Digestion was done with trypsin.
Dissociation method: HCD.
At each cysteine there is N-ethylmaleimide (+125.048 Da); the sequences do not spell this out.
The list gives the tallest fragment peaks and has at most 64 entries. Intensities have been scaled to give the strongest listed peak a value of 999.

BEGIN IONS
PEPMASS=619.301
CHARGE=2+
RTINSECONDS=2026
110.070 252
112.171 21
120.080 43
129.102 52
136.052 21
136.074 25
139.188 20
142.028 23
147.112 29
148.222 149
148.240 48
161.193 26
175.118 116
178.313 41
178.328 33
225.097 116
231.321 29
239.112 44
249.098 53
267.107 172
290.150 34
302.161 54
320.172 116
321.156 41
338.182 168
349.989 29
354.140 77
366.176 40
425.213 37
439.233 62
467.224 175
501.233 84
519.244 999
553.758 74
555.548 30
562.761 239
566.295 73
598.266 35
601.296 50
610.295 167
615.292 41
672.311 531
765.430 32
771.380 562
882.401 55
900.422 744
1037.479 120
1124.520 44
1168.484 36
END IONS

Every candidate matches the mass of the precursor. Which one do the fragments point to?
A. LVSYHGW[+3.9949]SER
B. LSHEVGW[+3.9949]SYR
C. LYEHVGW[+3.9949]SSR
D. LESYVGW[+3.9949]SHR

It is B, LSHEVGW[+3.9949]SYR.

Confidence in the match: high, 85%
Peaks accounted for:
| m/z | ion |
|---|---|
| 175.118 | y1 |
| 425.213 | y3 |
| 615.292 | y4 |
| 672.311 | y5 |
| 771.380 | y6 |
| 1037.479 | y8 |
| 519.244 | y8^2+ |
| 1124.520 | y9 |
| 562.761 | y9^2+ |
| 338.182 | b3 |
| 467.224 | b4 |
| 566.295 | b5 |
| 900.422 | b8 |
| 321.156 | y2-17 |
| 598.266 | y4-17 |
| 553.758 | y9-18^2+ |
| 320.172 | b3-18 |
| 882.401 | b8-18 |
| 439.233 | a4 |
| 610.295 | p-18^2+ |
| 225.097 | int(SH) |
| 239.112 | int(HE-28) |
| 249.098 | int(HE-18) |
| 267.107 | int(HE) |
| 354.140 | int(SHE) |
| 366.176 | int(HEV) |
| 110.070 | imm H |
| 136.074 | imm Y |